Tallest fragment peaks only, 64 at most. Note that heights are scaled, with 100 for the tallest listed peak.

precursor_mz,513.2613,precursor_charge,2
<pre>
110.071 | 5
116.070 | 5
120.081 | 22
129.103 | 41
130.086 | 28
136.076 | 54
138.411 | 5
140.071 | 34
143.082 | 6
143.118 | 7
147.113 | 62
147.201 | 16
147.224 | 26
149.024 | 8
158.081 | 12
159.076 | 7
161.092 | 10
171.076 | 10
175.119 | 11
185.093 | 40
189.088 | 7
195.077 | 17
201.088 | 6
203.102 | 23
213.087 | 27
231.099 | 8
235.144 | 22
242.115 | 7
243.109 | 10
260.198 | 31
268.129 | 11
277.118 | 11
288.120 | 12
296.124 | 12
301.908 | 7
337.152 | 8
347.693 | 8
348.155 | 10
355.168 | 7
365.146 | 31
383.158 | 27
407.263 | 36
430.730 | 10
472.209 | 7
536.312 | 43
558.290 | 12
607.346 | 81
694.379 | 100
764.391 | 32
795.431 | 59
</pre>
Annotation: y1 +K 147.113, y2 +L 260.198, y3 +F 407.263, y4 +E 536.312, y5 +A 607.346, y6 +S 694.379, y6²⁺ 347.693, y7 +T 795.431, b2 +ET 231.099, y1-H2O 129.103, y1-NH3 130.086, b2-H2O 213.087, b5-H2O 472.209, a2 203.102, int. SA 159.076, int. TS-CO 161.092, int. TS-H2O 171.076, int. TS 189.088, int. AE 201.088, int. EF 277.118, int. SAE 288.120, int. AEF 348.155, F immonium 120.081
Best match: ETTSAEFLK, 99%
Share of listed intensity explained: 59%
Bond coverage: 7 of 8
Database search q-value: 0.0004
Neutral mass: 1024.508 Da

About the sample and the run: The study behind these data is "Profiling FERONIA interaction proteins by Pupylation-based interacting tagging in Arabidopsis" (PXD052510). Origin (species): Arabidopsis thaliana. The sample: strain: Col-0; extract: anti-FLAG immunoprecipitation of pupylated proteins. Digest: trypsin. Setup: Orbitrap Fusion Lumos, HCD.